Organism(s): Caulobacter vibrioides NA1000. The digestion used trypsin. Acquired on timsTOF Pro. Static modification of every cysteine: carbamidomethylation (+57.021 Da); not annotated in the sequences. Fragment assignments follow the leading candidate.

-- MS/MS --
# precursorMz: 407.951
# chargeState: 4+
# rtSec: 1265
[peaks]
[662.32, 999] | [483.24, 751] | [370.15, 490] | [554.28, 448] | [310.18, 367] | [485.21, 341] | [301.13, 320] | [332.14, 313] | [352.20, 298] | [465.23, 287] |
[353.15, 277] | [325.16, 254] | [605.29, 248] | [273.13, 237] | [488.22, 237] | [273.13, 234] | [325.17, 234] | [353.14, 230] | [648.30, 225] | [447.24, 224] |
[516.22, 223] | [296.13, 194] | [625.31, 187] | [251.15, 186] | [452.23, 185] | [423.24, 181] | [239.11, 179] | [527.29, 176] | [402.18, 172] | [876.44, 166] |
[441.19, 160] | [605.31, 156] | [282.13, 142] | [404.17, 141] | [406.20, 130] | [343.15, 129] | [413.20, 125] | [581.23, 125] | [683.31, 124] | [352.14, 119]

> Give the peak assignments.
310.18 y2 +YK | 447.24 y3 +H | 605.31 y5 +GT | 662.32 y6 +G | 441.19 b4 | 554.28 b5 +I | 625.31 b6 +A | 413.20 a4 | 296.13 internal GTH | 352.20 internal THI | 370.15 internal MTH | 402.18 internal THY | 423.24 internal THIA | 483.24 internal MTHI

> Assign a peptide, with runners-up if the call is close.
AMTHIAENVGGTHYK (99%)

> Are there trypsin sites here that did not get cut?
Count: 0.